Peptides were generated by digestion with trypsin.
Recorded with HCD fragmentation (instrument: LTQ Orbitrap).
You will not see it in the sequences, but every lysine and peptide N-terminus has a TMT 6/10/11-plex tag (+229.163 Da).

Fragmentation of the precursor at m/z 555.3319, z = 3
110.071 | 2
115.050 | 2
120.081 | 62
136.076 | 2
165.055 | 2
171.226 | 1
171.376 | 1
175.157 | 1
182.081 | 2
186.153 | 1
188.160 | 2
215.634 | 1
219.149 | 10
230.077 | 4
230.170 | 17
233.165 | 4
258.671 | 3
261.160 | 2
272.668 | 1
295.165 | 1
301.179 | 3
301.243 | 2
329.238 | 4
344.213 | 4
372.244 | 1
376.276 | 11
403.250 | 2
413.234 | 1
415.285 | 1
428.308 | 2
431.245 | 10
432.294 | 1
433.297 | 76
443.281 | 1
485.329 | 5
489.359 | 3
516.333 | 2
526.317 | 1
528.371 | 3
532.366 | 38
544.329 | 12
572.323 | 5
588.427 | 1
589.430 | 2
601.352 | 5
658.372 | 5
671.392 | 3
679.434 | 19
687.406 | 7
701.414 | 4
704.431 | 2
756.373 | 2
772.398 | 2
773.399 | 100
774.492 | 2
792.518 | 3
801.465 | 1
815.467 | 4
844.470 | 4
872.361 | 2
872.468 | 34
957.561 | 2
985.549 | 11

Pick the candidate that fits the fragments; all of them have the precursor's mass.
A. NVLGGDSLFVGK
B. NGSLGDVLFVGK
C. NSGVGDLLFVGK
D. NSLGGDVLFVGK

Answer: D, NSLGGDVLFVGK.

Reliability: 99%
Peak annotations: 115.050: internal GG, 120.081: Imm-F, 230.077: internal GGD, 230.170: whole tag, 233.165: internal LF-CO, 261.160: internal LF, 344.213: b1, 376.276: y1, 403.250: a2, 413.234: b2-H2O, 415.285: y2-H2O, 431.245: b2, 433.297: y2, 516.333: a3, 526.317: b3-H2O, 532.366: y3, 544.329: b3, 601.352: b4, 658.372: b5, 679.434: y4, 756.373: b6-NH3, 773.399: b6, 792.518: y5, 844.470: a7, 872.468: b7, 957.561: a8, 985.549: b8